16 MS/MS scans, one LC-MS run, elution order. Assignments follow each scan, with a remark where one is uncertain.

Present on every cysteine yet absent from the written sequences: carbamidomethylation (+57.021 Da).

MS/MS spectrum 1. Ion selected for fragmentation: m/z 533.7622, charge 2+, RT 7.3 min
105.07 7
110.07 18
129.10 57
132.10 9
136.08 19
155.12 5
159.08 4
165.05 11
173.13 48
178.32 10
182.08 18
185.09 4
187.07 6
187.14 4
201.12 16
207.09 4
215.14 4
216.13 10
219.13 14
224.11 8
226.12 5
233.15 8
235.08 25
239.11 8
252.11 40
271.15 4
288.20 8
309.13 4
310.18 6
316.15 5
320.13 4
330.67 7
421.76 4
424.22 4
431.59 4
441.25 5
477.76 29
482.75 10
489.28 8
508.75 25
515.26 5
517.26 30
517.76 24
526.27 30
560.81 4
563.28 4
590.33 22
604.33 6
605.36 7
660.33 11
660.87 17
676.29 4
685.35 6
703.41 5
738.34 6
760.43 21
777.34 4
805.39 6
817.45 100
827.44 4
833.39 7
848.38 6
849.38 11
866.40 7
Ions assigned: 136.08 = Imm-Y, 173.13 = a2, 182.08 = y1, 201.12 = b2, 310.18 = y2, 424.22 = y3, 738.34 = y6, 848.38 = y7-H2O, 849.38 = y7-NH3, 866.40 = y7
Match: TVQNEANKY
Probability: 95%
Chemical formula: C45H71N13O17 | Theoretical neutral mass: 1065.5091 Da | Precursor error: +0.7 ppm | Bonds covered: 5 of 8 | Residues the ladder does not order: T1-V2, N4-A6

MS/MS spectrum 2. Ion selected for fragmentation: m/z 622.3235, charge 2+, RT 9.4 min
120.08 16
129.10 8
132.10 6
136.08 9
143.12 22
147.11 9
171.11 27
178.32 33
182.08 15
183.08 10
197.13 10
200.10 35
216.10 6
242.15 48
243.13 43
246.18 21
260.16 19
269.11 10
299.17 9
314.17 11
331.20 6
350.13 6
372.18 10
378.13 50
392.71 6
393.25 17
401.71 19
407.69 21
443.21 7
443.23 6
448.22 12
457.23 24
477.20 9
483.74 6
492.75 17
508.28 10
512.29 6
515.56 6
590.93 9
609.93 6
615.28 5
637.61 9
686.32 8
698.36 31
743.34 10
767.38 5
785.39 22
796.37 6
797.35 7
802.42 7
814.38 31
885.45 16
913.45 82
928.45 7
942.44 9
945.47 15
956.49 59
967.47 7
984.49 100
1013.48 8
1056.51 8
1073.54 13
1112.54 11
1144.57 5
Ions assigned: 132.10 = y1, 143.12 = a2, 171.11 = b2, 200.10 = internal AQ, 216.10 = internal SQ, 242.15 = y2-H2O, 243.13 = y2-NH3, 260.16 = y2, 299.17 = b3, 314.17 = y3-NH3, 331.20 = y3, 448.22 = b9-H2O++, 457.23 = b9++, 483.74 = b10-H2O++, 492.75 = b10++, 512.29 = b5, 698.36 = b7, 767.38 = b8-H2O, 785.39 = b8, 885.45 = a9, 913.45 = b9, 928.45 = y9-NH3, 945.47 = y9, 956.49 = a10, 967.47 = b10-NH3, 984.49 = b10, 1056.51 = y10-NH3, 1073.54 = y10, 1112.54 = b11, 1144.57 = y11
Match: VAQGRADSQAQL
Probability: 99%
Chemical formula: C50H86N18O19 | Theoretical neutral mass: 1242.6317 Da | Precursor error: +0.6 ppm | Bonds covered: 9 of 11 | Residues the ladder does not order: G4-R5, A6-D7

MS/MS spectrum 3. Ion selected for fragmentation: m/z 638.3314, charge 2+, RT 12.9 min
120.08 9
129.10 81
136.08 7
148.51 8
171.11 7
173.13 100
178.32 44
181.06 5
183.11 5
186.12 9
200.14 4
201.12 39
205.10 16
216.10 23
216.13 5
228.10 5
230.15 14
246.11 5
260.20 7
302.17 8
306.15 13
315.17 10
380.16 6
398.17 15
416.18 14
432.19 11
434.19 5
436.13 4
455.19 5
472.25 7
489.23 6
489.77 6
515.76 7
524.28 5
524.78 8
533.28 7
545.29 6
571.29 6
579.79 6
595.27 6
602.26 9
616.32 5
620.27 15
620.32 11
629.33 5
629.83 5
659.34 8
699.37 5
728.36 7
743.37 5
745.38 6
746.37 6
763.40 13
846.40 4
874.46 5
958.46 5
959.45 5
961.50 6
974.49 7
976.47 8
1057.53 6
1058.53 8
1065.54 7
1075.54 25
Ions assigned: -
Match: no peptide assigned

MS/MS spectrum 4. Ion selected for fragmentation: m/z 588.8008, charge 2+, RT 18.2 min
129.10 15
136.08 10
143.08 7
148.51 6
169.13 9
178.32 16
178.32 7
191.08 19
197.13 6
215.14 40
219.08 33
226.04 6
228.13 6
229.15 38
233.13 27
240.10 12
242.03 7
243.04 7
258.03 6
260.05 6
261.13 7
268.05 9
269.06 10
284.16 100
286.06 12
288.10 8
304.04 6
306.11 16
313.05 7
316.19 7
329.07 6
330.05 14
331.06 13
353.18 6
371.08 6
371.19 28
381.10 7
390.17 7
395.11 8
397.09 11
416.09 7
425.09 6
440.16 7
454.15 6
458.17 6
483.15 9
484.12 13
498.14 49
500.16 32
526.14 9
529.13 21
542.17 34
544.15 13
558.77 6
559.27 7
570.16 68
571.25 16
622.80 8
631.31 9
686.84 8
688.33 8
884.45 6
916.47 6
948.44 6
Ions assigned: 197.13 = b2-CH4SO, 229.15 = y2, 233.13 = a2, 261.13 = b2, 316.19 = y3, 390.17 = b3, 884.45 = b8-CH4SO, 916.47 = y8, 948.44 = b8
Match: M(ox)IEQNTKSPL
Probability: 90%
Chemical formula: C49H85N13O18S | Theoretical neutral mass: 1175.5856 Da | Precursor error: +1.2 ppm | Bonds covered: 4 of 9 | Residues the ladder does not order: M1-I2, Q4-K7, P9-L10

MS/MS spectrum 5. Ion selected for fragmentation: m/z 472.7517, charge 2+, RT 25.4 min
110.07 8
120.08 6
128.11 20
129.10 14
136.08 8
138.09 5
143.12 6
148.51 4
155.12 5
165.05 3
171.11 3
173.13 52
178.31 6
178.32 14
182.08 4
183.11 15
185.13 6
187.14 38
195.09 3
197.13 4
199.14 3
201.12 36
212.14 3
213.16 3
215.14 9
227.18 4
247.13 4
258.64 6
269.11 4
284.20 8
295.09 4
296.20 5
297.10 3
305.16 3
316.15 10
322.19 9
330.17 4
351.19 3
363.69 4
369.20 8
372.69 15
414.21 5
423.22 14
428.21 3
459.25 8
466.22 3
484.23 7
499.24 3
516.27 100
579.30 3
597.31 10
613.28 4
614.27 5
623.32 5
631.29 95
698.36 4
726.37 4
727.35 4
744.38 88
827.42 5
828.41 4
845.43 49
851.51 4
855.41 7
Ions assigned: 110.07 = Imm-H, 120.08 = Imm-F, 173.13 = a2, 183.11 = b2-H2O, 187.14 = internal TL-CO, 195.09 = internal GH, 197.13 = internal TL-H2O, 201.12 = b2, 215.14 = internal TL, 258.64 = y4++, 296.20 = b3-H2O, 305.16 = y2-NH3, 316.15 = y5++, 322.19 = y2, 330.17 = internal TLD, 351.19 = internal GHR, 363.69 = y6-H2O++, 372.69 = y6++, 414.21 = y7-H2O++, 423.22 = y7++, 459.25 = y3, 466.22 = internal DGHR, 499.24 = y4-NH3, 516.27 = y4, 613.28 = y5-H2O, 614.27 = y5-NH3, 623.32 = b6, 631.29 = y5, 726.37 = y6-H2O, 727.35 = y6-NH3, 744.38 = y6, 827.42 = y7-H2O, 828.41 = y7-NH3, 845.43 = y7
Match: VTLDGHRF
Probability: 95%
Chemical formula: C42H65N13O12 | Theoretical neutral mass: 943.4876 Da | Precursor error: +1.4 ppm | Bonds covered: 6 of 7 | Residues the ladder does not order: R7-F8

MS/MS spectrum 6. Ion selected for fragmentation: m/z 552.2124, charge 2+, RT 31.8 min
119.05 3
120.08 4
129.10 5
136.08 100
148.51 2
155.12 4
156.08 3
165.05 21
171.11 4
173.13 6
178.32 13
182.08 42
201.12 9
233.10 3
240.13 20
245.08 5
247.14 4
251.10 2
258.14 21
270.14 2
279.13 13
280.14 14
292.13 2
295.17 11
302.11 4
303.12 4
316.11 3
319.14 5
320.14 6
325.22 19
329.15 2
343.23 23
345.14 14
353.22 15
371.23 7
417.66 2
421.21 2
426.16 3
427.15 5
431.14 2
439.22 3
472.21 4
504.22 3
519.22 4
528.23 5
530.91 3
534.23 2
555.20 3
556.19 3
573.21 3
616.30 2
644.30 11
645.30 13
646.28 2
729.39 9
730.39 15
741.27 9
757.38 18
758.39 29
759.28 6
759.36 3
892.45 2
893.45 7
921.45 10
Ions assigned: 136.08 = Imm-Y, 182.08 = y1, 316.11 = internal AED, 329.15 = b3, 345.14 = y2, 426.16 = b4-H2O, 427.15 = b4-NH3, 431.14 = internal DEAD, 555.20 = b5-H2O, 556.19 = b5-NH3, 573.21 = b5, 741.27 = b7-H2O, 759.28 = b7
Match: QAEDEADYY
Probability: 90%
Chemical formula: C47H62N10O21 | Theoretical neutral mass: 1102.4091 Da | Precursor error: +1.0 ppm | Bonds covered: 4 of 8 | Residues the ladder does not order: Q1-E3, D4-E5, A6-D7

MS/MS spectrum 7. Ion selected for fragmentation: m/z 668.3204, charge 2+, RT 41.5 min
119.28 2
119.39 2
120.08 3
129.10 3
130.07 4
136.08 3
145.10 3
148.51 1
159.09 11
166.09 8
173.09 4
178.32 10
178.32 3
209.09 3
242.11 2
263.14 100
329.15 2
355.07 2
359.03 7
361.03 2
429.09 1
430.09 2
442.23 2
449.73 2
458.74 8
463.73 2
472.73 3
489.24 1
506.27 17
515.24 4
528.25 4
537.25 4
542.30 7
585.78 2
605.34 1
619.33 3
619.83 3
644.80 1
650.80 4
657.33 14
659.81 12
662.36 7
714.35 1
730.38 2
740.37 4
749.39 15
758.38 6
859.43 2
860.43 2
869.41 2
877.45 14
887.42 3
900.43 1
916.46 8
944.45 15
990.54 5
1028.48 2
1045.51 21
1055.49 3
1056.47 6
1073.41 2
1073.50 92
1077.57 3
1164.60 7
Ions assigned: 120.08 = Imm-F, 159.09 = Imm-W, 166.09 = y1, 263.14 = y2, 463.73 = b8-H2O++, 472.73 = b8++, 528.25 = b9-H2O++, 537.25 = b9++, 542.30 = b5, 585.78 = b10++, 657.33 = b6, 659.81 = parent-NH3++, 730.38 = a7, 740.37 = b7-H2O, 758.38 = b7, 916.46 = a8, 944.45 = b8, 1045.51 = a9, 1055.49 = b9-H2O, 1056.47 = b9-NH3, 1073.50 = b9
Match: RKAADDTWEPF
Probability: 99%
Chemical formula: C60H86N16O19 | Theoretical neutral mass: 1334.6255 Da | Precursor error: +0.5 ppm | Bonds covered: 6 of 10 | Residues the ladder does not order: R1-D5

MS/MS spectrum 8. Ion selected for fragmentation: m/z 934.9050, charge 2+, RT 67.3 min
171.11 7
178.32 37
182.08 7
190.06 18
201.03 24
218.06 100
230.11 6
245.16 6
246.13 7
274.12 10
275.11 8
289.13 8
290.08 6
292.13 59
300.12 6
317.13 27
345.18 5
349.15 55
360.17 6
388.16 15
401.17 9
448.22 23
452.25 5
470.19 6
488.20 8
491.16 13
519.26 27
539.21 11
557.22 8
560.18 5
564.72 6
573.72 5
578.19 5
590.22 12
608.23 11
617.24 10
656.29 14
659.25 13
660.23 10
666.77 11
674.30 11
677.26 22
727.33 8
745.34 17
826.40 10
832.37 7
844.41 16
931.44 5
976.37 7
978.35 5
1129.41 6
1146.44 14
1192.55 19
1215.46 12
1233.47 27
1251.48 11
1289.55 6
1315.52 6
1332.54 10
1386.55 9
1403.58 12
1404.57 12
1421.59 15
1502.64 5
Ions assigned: 274.12 = y2-H2O, 292.13 = y2, 300.12 = internal PSD, 317.13 = internal VGC, 345.18 = internal SSVA, 349.15 = y3, 388.16 = internal AVGC, 401.17 = internal PSDT, 448.22 = y4, 488.20 = internal PSDTS, 491.16 = internal SCEN, 519.26 = y5, 590.22 = b5, 659.25 = b6-H2O, 660.23 = b6-NH3, 677.26 = b6, 976.37 = b9, 1146.44 = b11-H2O, 1192.55 = y12, 1233.47 = b12-H2O, 1251.48 = b12, 1332.54 = b13-H2O, 1403.58 = b14-H2O, 1404.57 = b14-NH3, 1421.59 = b14, 1502.64 = b15-H2O
Match: VSCENSPSDTSSVAVGCL
Probability: 90%
Chemical formula: C73H121N21O32S2 | Theoretical neutral mass: 1867.7928 Da | Precursor error: +1.4 ppm | Bonds covered: 8 of 17 | Residues the ladder does not order: V1-N5, P7-D9, T10-S12, C17-L18

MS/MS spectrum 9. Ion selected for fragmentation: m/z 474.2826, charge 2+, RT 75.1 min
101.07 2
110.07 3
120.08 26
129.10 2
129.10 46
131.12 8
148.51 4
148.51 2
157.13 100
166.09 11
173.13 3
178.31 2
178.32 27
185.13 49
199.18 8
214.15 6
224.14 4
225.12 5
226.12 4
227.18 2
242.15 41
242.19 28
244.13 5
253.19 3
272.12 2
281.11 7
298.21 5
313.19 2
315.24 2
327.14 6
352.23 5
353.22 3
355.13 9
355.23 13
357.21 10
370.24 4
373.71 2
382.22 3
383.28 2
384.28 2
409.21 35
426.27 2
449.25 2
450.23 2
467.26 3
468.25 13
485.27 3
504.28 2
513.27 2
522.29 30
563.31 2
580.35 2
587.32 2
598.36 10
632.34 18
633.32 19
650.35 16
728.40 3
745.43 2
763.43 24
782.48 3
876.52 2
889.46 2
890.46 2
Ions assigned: 101.07 = Imm-Q, 120.08 = Imm-F, 157.13 = a2, 166.09 = y1, 185.13 = b2, 199.18 = internal LL-CO, 214.15 = internal LQ-CO, 227.18 = internal LL, 242.15 = internal LQ, 242.19 = internal LK, 244.13 = internal KD, 281.11 = y2, 298.21 = b3, 355.23 = internal LLQ, 357.21 = internal LKD, 370.24 = internal QLK, 373.71 = y6-NH3++, 382.22 = y6++, 409.21 = y3, 426.27 = b4, 485.27 = internal QLKD, 504.28 = y4-H2O, 522.29 = y4, 632.34 = y5-H2O, 633.32 = y5-NH3, 650.35 = y5, 745.43 = y6-H2O, 763.43 = y6, 782.48 = b7, 876.52 = y7
Match: ALLQLKDF
Probability: 99%
Chemical formula: C45H74N10O12 | Theoretical neutral mass: 946.5488 Da | Precursor error: +2.0 ppm | Bonds covered: 7 of 7 | Residues the ladder does not order: none

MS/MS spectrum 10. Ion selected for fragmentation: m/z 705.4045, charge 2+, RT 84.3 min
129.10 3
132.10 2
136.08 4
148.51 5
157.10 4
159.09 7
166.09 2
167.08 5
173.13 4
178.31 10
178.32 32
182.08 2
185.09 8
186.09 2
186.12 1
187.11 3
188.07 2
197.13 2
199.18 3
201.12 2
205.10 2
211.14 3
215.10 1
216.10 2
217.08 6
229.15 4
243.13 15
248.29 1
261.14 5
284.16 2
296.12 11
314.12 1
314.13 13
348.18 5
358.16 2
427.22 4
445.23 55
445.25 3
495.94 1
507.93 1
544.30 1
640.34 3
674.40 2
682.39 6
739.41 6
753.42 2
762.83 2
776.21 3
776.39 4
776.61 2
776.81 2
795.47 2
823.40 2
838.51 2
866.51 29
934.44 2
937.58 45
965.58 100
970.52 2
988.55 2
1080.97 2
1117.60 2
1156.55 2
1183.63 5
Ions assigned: 132.10 = y1, 157.10 = internal PS-CO, 167.08 = internal PS-H2O, 185.09 = internal PS, 197.13 = internal VP, 199.18 = a2, 211.14 = internal LP, 217.08 = internal SE, 243.13 = y2-H2O, 261.14 = y2, 284.16 = internal VPS, 296.12 = internal PSE-H2O, 314.13 = internal PSE, 348.18 = y3, 427.22 = y4-H2O, 445.23 = y4, 544.30 = y5, 640.34 = internal PRSDLA, 682.39 = b6, 795.47 = b7, 838.51 = a8, 866.51 = b8, 937.58 = a9, 965.58 = b9, 1183.63 = y11
Match: LLPRSDLAVPSEL
Probability: 99%
Chemical formula: C63H108N16O20 | Theoretical neutral mass: 1408.7926 Da | Precursor error: +1.3 ppm | Bonds covered: 8 of 12 | Residues the ladder does not order: P3-D6

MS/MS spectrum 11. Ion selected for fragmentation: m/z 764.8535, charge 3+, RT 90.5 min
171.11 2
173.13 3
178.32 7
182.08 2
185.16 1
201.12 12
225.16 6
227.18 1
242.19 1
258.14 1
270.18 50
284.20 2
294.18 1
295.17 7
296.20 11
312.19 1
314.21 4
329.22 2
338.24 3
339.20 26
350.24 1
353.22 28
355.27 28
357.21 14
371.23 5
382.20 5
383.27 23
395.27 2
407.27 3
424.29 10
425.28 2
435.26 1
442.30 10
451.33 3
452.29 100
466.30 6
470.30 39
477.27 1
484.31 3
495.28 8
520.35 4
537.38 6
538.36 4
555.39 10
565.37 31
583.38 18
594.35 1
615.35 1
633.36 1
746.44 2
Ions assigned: -
Match: not identified

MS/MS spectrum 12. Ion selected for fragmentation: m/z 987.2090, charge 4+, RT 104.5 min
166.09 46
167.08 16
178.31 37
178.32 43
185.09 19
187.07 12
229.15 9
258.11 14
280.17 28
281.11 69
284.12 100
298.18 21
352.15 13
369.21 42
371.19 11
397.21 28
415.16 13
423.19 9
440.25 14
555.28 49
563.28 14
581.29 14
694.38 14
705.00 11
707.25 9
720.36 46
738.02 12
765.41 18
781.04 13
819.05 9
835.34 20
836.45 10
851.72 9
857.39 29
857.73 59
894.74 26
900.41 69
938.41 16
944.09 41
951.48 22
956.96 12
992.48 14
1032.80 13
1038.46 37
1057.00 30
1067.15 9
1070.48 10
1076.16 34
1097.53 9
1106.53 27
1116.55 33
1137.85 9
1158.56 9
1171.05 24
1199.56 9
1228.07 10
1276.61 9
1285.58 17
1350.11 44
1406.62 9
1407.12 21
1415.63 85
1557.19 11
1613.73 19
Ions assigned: 166.09 = y1, 167.08 = internal PS-H2O, 185.09 = internal PS, 187.07 = internal AD, 258.11 = internal AAD, 280.17 = internal LPS-H2O, 281.11 = y2, 284.12 = internal PAD, 298.18 = internal LPS, 352.15 = y3, 369.21 = internal PSLA, 371.19 = internal LAAD, 397.21 = internal PADL, 415.16 = internal MPAD, 423.19 = y4, 440.25 = internal PSLAA, 555.28 = internal PSLAAD, 581.29 = internal PADLPS, 705.00 = b17+++, 707.25 = b5, 720.36 = y7, 738.02 = b18+++, 781.04 = b19+++, 819.05 = b20+++, 835.34 = b6, 857.39 = b21+++, 857.73 = b21+++ M+1, 900.41 = b14++, 944.09 = b23+++, 956.96 = b15++, 992.48 = b16++, 1038.46 = b26+++, 1057.00 = b17++, 1076.16 = b27+++, 1097.53 = b18-H2O++, 1106.53 = b18++, 1116.55 = y11, 1158.56 = b9, 1171.05 = b19++, 1228.07 = b20++, 1285.58 = b21++, 1350.11 = b22++, 1406.62 = b23-H2O++, 1407.12 = b23-NH3++, 1415.63 = b23++, 1557.19 = b26++, 1613.73 = b27++
Match: KECCEKPLLEKSHCIAEVENDEMPADLPSLAADF
Probability: 99%
Chemical formula: C167H265N43O59S4 | Theoretical neutral mass: 3944.7941 Da | Precursor error: +3.2 ppm | Bonds covered: 19 of 33 | Residues the ladder does not order: K1-E5, P7-L9, E10-C14, P24-D26, P28-L30

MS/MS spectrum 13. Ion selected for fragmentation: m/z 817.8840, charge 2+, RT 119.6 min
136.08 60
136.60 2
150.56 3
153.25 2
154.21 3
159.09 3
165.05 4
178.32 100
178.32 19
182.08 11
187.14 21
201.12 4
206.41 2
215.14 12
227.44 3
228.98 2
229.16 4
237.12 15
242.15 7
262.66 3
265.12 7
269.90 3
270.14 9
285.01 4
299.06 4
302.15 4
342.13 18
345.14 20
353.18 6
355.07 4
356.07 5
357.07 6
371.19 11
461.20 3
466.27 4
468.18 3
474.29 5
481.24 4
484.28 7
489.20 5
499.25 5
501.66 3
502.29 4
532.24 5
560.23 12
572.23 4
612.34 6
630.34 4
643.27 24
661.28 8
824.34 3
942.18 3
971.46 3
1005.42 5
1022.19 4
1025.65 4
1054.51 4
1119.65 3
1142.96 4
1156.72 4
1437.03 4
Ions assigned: 136.08 = Imm-Y, 182.08 = y1, 187.14 = a2, 215.14 = b2, 342.13 = internal PED, 345.14 = y2, 371.19 = b4-H2O, 474.29 = a5, 484.28 = b5-H2O, 489.20 = internal PEDF, 502.29 = b5, 560.23 = internal PEDFA, 612.34 = b6-H2O, 630.34 = b6, 661.28 = internal PEDFAT, 971.46 = b9, 1005.42 = y8
Match: TISSLQPEDFATYY
Probability: 90%
Chemical formula: C75H107N15O26 | Theoretical neutral mass: 1633.7512 Da | Precursor error: +1.4 ppm | Bonds covered: 6 of 13 | Residues the ladder does not order: T1-I2, S3-L5, P7-D9, F10-T12

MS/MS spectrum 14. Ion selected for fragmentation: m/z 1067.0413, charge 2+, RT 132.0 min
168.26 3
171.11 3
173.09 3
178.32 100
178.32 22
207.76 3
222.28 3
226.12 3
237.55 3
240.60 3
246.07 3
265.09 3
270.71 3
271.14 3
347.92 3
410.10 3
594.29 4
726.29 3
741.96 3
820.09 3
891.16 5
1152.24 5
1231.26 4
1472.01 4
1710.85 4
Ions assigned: -
Match: unknown

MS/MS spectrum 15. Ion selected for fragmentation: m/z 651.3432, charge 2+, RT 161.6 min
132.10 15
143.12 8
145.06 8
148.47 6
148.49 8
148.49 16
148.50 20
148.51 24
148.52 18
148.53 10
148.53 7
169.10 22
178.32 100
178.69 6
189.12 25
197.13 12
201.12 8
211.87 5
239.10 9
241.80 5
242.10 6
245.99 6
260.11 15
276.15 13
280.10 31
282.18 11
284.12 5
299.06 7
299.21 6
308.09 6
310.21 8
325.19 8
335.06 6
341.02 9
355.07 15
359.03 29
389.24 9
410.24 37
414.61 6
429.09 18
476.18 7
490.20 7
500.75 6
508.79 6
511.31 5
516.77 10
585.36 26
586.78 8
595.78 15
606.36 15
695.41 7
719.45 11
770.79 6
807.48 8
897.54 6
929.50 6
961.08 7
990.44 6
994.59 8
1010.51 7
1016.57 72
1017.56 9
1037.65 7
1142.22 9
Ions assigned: -
Match: no confident match

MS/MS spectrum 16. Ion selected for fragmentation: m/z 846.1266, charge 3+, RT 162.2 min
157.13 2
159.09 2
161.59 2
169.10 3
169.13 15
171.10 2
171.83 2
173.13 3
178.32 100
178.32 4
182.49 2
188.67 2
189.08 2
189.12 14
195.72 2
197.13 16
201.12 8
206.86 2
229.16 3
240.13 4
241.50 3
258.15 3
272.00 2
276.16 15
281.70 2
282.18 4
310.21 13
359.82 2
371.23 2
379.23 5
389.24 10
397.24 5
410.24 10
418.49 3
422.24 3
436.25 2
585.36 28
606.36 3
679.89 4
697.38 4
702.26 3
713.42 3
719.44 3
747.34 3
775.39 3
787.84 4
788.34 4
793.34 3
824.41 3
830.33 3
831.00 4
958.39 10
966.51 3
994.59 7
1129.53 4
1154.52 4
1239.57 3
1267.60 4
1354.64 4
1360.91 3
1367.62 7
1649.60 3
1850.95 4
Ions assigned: -
Match: unassigned

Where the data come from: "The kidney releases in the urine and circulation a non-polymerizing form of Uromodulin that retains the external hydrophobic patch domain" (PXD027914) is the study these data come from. The sample originates from Homo sapiens. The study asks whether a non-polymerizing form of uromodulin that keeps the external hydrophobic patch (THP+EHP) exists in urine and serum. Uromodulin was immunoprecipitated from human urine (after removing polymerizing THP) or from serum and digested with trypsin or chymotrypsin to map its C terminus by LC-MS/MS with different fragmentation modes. Proteins were digested with chymotrypsin. These are HCD spectra.